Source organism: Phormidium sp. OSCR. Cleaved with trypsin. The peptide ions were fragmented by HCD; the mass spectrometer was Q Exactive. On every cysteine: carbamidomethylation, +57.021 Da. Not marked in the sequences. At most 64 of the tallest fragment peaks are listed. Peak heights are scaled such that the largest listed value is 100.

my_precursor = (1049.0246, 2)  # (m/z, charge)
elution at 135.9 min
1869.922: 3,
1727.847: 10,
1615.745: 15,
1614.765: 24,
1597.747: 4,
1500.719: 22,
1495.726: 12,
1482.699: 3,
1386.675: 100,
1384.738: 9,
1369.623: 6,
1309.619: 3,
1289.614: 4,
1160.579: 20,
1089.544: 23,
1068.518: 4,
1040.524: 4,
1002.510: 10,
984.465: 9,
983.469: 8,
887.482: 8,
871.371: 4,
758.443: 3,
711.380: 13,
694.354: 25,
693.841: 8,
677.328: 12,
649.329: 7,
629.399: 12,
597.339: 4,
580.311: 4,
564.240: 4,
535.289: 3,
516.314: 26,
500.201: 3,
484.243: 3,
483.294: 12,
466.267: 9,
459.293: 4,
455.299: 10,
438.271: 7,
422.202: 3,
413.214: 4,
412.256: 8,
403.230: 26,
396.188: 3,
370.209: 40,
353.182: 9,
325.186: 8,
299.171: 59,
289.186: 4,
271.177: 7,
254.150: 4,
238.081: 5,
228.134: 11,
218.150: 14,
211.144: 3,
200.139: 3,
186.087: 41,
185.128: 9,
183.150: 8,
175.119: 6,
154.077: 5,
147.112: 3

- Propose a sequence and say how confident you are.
  ANIALNNPEASDEEIINAAK, probability 99%

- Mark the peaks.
  y1 147.112; y2 218.150; y3 289.186; y4 403.230; y5 516.314; y6 629.399; y7 758.443; y8 887.482; y9 1002.510; y10 1089.544; y11 1160.579; y12 1289.614; y13 1386.675; y13^2+ 693.841; y14 1500.719; y15 1614.765; y16 1727.847; b2 186.087; b3 299.171; b4 370.209; b5 483.294; b6 597.339; b7 711.380; y2-18 200.139; y14-18 1482.699; y15-17 1597.747; b4-17 353.182; b5-17 466.267; b6-17 580.311; b7-17 694.354; a3 271.177; a5 455.299; parent-17^2+ 1040.524; int(IA) 185.128; int(NI) 228.134; int(NIAL) 412.256; int(ALNN) 413.214; int(PEASD) 500.201

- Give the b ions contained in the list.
  b2, b3, b4, b5, b6 and b7.